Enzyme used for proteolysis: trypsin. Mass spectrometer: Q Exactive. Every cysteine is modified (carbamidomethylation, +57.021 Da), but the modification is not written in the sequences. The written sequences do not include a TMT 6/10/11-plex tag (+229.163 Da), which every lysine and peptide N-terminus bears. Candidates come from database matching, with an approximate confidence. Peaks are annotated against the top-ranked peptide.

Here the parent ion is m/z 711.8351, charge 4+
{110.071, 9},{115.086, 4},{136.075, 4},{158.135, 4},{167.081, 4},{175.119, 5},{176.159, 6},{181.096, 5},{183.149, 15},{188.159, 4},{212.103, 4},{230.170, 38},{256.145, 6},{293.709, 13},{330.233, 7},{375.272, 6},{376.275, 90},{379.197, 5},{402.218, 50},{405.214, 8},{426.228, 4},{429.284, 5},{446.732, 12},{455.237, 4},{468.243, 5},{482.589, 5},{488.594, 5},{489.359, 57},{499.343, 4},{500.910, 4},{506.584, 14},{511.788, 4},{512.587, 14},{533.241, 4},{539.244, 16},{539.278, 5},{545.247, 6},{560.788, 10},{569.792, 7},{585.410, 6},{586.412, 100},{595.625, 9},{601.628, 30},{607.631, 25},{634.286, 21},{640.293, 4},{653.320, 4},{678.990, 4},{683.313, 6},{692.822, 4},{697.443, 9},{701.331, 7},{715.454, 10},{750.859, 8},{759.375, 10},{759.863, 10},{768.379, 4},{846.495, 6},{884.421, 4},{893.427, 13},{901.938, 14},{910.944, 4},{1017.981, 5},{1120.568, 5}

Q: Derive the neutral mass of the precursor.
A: Computed: 2843.311 Da. Method: (m/z − 1.00728) × 4.

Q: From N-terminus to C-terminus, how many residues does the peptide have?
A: It contains 20 residues.

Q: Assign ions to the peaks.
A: 110.071 = Imm-H | 230.170 = intact tag | 293.709 = y3^2 | 376.275 = y1 | 402.218 = b2 | 405.214 = b5^2 | 446.732 = b6-H3PO4^2 | 489.359 = y2 | 539.278 = b3 | 560.788 = b8-H3PO4^2 | 586.412 = y3 | 653.320 = b4 | 697.443 = y4-H2O | 715.454 = y4 | 846.495 = y5 | 1120.568 = b8-H3PO4

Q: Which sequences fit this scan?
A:
1) GDHNRT[+79.9663]LDRS[+79.9663]GDLGDMEPLK (0.99)

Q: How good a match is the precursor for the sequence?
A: m/z calculated: 711.8343. Resulting error: +1.2 ppm.

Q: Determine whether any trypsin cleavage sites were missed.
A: n = 2; after R5 and R9.

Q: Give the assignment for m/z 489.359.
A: The peak at m/z 489.359 is assigned to y2, which represents the last 2 residues (LK), charge 1+.